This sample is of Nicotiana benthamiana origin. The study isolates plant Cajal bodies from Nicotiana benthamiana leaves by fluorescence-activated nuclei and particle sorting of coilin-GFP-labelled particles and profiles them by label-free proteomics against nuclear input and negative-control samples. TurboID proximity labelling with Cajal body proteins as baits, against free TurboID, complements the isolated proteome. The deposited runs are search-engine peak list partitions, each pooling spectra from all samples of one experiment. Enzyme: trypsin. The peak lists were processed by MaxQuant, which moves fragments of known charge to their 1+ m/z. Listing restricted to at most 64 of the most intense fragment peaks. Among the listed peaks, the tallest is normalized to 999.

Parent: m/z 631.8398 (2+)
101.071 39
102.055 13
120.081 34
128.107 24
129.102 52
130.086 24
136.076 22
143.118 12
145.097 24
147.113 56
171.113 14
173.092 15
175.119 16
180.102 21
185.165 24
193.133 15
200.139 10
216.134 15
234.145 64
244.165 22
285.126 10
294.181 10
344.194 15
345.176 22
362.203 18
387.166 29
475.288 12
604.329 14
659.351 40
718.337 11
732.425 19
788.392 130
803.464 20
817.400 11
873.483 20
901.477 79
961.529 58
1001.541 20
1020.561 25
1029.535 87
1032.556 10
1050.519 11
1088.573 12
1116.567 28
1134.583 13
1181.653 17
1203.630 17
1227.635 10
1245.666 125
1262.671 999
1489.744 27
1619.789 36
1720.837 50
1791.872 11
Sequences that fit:
- (+26)-RLTFDEIQSK, 0.70
Peak identities:
imm(Q): 101.07
imm(E): 102.06
imm(F): 120.08
y1-H2O: 129.10
y1-NH3: 130.09
y1: 147.11
y2-H2O: 216.13
y2: 234.15
y3-H2O: 344.19
y3-NH3: 345.18
y3: 362.20
y4: 475.29
y5: 604.33
b5: 659.35
b6: 788.39
a7: 873.48
b7: 901.48
a8: 1001.54
b8: 1029.54
a9: 1088.57
b9: 1116.57
parent: 1262.67